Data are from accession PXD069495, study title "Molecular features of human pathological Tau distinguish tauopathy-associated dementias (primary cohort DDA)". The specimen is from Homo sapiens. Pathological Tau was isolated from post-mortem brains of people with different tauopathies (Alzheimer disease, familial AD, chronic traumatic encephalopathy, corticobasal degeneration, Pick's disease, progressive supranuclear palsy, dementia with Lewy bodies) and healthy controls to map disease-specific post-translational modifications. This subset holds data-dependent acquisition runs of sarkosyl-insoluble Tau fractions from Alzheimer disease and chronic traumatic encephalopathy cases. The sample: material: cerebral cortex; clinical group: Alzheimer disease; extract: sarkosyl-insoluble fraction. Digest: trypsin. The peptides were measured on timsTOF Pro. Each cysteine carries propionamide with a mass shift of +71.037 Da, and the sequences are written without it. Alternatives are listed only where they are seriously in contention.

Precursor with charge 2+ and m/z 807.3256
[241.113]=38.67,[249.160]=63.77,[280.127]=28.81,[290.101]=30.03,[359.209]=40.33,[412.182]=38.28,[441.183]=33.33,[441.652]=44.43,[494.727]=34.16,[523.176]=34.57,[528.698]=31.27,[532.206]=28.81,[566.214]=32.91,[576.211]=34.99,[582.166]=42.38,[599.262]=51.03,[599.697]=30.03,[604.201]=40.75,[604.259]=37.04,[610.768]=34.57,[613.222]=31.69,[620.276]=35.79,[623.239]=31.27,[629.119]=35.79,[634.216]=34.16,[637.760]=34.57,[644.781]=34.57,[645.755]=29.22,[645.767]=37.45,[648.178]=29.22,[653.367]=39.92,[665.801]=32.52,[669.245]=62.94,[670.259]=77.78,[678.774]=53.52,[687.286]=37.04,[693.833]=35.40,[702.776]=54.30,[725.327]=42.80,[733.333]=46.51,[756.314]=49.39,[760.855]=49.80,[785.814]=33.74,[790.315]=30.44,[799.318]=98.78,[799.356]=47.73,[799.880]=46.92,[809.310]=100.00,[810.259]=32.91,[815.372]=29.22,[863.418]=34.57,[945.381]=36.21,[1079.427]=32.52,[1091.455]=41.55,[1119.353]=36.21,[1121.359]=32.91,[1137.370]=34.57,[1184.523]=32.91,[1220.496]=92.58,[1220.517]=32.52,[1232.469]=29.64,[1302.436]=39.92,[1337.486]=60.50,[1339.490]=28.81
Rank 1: YILSCHCEECNS, highly likely, 90%
Modified residues: only the fixed ones | Molecular formula: C65H100N18O24S3 | Monoisotopic mass: 1612.6320 Da | Share of listed intensity explained: 18% | Cleavages seen: 4 of 11 | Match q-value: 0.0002 | Source protein: Norrin (NDP, Q00604) | Position in protein: 122-133 | Organism: Homo sapiens | Residues the ladder does not order: Y1-I2, L3-S4, C5-E8, C10-S12
Peaks accounted for: {"a2": 249.16, "y4": 523.18, "y9-NH3++": 604.20, "b9++": 610.77, "y5-H2O": 634.22, "y10++": 669.25, "b8": 1091.46, "y8-H2O": 1119.35, "y8": 1137.37, "b9": 1220.52, "y10": 1337.49}